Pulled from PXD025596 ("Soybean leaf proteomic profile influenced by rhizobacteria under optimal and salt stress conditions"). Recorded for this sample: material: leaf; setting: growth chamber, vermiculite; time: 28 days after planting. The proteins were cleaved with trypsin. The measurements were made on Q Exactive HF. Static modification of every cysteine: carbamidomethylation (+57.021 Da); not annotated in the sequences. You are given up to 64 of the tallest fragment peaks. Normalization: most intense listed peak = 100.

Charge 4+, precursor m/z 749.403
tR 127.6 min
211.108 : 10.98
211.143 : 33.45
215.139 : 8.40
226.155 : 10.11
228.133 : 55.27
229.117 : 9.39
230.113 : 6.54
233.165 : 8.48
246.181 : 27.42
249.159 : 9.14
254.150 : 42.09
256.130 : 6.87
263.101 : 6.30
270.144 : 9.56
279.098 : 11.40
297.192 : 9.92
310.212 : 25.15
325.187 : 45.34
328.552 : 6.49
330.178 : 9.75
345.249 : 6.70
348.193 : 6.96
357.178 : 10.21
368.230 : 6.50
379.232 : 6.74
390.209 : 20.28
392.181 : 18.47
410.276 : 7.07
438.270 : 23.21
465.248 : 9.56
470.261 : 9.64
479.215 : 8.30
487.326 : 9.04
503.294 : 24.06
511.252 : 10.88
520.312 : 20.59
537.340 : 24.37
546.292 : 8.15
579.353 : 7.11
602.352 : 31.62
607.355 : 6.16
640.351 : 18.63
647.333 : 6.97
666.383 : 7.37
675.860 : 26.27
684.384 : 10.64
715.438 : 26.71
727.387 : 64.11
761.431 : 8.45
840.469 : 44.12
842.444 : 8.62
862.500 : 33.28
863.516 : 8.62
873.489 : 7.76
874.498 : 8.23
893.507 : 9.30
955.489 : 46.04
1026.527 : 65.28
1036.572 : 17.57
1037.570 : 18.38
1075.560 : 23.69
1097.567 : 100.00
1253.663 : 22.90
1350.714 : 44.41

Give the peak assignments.
m/z 390.209: y_3
m/z 503.294: y_4
m/z 640.351: y_5
m/z 727.387: y_6
m/z 840.469: y_7
m/z 955.489: y_8
m/z 1026.527: y_9
m/z 1097.567: y_10
m/z 1253.663: y_12
m/z 1350.714: y_13
m/z 675.860: y_13++
m/z 228.133: b_2
m/z 325.187: b_3
m/z 438.270: b_4
m/z 537.340: b_5
m/z 211.108: b_2-NH3
m/z 520.312: b_5-NH3
m/z 893.507: b_9-H2O
m/z 297.192: a_3
m/z 410.276: a_4
m/z 211.143: int PL
m/z 229.117: int DI
m/z 230.113: int AGT
m/z 254.150: int PGV
m/z 256.130: int GTP
m/z 279.098: int YD
m/z 310.212: int PLV
m/z 357.178: int DIAG
m/z 392.181: int LYD
m/z 479.215: int SLYD
m/z 511.252: int PGVAAD

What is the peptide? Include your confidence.
LNPLVSSLSLYDIAGTPGVAADISHINTR
Confidence: very strong

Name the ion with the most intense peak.
At m/z 1097.567 the ion is y_10, which denotes the last 10 residues (AADISHINTR), charge 1+.

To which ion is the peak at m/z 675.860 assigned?
m/z 675.860 is due to y_13++, that is, the last 13 residues (PGVAADISHINTR), charge 2+.

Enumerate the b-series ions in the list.
b2, b3, b4 and b5.

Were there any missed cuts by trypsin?
None were missed.